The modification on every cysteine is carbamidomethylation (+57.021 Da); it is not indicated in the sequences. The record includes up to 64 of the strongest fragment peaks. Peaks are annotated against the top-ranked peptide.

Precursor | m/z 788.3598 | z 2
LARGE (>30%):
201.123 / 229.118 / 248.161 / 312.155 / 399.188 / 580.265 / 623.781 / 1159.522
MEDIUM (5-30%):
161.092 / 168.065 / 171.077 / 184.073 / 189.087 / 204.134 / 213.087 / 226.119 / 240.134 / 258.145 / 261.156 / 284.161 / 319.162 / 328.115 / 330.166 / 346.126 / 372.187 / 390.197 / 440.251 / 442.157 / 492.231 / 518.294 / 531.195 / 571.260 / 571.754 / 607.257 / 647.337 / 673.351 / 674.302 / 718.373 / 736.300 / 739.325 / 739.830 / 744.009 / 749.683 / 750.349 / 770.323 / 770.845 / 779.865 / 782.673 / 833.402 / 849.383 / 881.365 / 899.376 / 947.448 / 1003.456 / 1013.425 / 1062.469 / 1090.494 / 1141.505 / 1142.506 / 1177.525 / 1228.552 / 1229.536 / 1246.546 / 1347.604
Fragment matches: 261.16 [y_2 +NK], 390.20 [y_3 +E], 518.29 [y_4 +K], 647.34 [y_5 +E], 718.37 [y_6 +A], 833.40 [y_7 +D], 947.45 [y_8 +N], 1062.47 [y_9 +D], 1159.52 [y_10 +P], 580.27 [y_10^2], 1246.55 [y_11 +S], 623.78 [y_11^2], 1347.60 [y_12 +T], 674.30 [y_12^2], 229.12 [b_2 +DL], 330.17 [b_3 +T], 372.19 [y_3-H2O], 1141.51 [y_10-H2O], 1142.51 [y_10-NH3], 571.26 [y_10-H2O^2], 571.75 [y_10-NH3^2], 1228.55 [y_11-H2O], 1229.54 [y_11-NH3], 312.16 [b_3-H2O], 399.19 [b_4-H2O], 201.12 [a_2], 161.09 [TS-CO internal], 171.08 [TS-H2O internal], 189.09 [TS internal], 213.09 [PD internal], 240.13 [EK-H2O internal], 258.15 [EK internal], 442.16 [PDND internal]
Top candidate: DLTSPDNDAEKENK - firm
Molecular formula: C63H102N18O29; Monoisotopic mass: 1574.7060 Da; Bond coverage: 11 of 13; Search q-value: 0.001; From protein: Synaptotagmin (Q25393); Neutral mass: 1574.705 Da

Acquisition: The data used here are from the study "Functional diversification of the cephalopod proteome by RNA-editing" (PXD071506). The study covers Homo sapiens and Doryteuthis pealeii. The proteins were cleaved with trypsin. For these measurements the instrument was Orbitrap Exploris 480 and fragmentation was done by HCD.